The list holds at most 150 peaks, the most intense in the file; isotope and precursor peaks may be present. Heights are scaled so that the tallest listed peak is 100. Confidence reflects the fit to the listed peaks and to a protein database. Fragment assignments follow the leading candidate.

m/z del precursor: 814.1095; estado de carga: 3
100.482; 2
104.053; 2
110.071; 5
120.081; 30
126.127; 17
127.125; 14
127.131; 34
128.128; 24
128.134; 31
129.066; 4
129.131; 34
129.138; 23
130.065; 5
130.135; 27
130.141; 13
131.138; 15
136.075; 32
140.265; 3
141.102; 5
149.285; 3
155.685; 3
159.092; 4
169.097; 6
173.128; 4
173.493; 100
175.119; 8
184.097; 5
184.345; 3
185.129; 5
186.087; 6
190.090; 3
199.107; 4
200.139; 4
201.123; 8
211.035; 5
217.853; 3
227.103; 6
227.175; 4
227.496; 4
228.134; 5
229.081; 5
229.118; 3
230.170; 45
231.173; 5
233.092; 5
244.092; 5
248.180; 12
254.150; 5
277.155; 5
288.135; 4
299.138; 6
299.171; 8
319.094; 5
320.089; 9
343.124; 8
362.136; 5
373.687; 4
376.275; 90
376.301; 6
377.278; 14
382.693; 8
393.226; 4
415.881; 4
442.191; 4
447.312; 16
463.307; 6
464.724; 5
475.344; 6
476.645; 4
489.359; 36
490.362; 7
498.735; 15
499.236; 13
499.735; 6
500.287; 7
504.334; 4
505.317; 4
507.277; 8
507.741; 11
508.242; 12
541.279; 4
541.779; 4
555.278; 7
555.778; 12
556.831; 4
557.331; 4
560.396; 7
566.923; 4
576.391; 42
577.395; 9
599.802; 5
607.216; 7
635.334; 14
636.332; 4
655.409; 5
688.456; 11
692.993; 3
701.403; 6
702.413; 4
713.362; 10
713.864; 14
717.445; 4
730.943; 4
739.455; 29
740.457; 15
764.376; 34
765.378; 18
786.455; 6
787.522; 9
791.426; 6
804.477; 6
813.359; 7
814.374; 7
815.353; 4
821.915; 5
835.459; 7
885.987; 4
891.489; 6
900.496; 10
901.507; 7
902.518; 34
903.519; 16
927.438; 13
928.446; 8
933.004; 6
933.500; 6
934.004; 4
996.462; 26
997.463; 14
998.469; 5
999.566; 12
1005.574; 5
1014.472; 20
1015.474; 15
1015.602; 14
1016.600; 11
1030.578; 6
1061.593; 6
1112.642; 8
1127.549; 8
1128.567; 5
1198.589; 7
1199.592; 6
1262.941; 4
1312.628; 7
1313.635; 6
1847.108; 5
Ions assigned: 376.275 = y1+; 489.359 = y2+; 576.391 = y3+; 739.455 = y4+; 902.518 = y5+; 1015.602 = y6+; 507.277 = b2+; 635.334 = b3+; 764.376 = b4+; 927.438 = b5+; 1014.472 = b6+; 1127.549 = b7+; 1198.589 = b8+; 1312.628 = b9+; 996.462 = b6-H2O+; 299.171 = int LAN; 136.075 = Y immonium; 230.170 = tag ion; 126.127 = reporter; 127.125 = reporter; 127.131 = reporter; 128.128 = reporter; 128.134 = reporter; 129.131 = reporter; 129.138 = reporter; 130.135 = reporter; 130.141 = reporter; 131.138 = reporter; 231.173 = tag ion isotope; 377.278 = y1+ isotope; 490.362 = y2+ isotope; 577.395 = y3+ isotope; 636.332 = b3+ isotope; 740.457 = y4+ isotope; 765.378 = b4+ isotope; 903.519 = y5+ isotope; 928.446 = b5+ isotope; 997.463 = b6-H2O+ isotope; 998.469 = b6-H2O+ 2nd isotope; 1015.474 = b6+ isotope; 1016.600 = y6+ isotope; 1199.592 = b8+ isotope; 1313.635 = b9+ isotope
Best candidate: [TMT6plex]-NYQEYSLANIIYYSLK[TMT6plex] [confident]
Formula: C109[13C]8H176N22[15N]2O32; Calculated monoisotopic mass: 2439.3092 Da; Precursor mass error: -1.0 ppm; Matched intensity: 54%; Bond coverage: 14 of 15; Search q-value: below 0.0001; Neutral mass: 2439.307 Da

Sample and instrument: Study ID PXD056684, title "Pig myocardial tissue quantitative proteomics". Sample from Sus scrofa domesticus. The sample: strain: Large White; material: myocardial tissue. Proteins were subjected to digestion with trypsin. The fragmentation method was HCD, and the measurements were made on Orbitrap Fusion.